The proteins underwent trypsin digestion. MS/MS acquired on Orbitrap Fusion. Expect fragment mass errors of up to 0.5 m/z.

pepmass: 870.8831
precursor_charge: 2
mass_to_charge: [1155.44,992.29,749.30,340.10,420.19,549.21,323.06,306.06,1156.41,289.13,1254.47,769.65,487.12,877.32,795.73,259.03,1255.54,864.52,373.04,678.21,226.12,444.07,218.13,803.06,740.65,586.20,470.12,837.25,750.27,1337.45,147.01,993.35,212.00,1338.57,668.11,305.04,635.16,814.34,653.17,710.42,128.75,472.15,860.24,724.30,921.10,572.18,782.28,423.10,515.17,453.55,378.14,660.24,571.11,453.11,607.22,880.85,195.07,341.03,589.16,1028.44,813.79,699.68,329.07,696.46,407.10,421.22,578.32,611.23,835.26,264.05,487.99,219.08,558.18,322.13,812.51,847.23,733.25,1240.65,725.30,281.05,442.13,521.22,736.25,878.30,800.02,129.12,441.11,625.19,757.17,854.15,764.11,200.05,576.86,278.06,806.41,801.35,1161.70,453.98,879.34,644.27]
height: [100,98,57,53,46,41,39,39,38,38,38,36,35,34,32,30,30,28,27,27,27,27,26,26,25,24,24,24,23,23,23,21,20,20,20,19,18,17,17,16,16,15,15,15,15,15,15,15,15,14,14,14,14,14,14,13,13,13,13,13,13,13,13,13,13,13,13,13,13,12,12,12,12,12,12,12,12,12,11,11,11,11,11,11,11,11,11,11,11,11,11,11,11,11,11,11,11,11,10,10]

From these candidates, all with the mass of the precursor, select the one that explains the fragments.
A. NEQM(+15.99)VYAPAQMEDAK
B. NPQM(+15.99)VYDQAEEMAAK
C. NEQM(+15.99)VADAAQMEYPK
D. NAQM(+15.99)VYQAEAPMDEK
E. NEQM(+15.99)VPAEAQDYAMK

NPQM(+15.99)VYDQAEEMAAK, candidate B. The b and y ions that match come to 4 for A, 18 for B, 5 for C, 2 for D and 4 for E.

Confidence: confident
Matched peaks:
147.01 → y1
195.07 → b2-NH3
200.05 → y2-H2O
212.00 → b2
218.13 → y2
289.13 → y3
322.13 → b3-H2O
323.06 → b3-NH3
340.10 → b3
420.19 → y4
421.22 → y4 iso1
470.12 → b4-NH3
487.12 → b4
487.99 → b4 iso1
549.21 → y5
558.18 → a5
578.32 → y10++
586.20 → b5
660.24 → y6-H2O
678.21 → y6
749.30 → y7 or b6
813.79 → y14++
847.23 → b7-NH3
877.32 → y8
878.30 → y8 iso1
992.29 → y9
993.35 → y9 iso1
1155.44 → y10
1156.41 → y10 iso1
1254.47 → y11
1255.54 → y11 iso1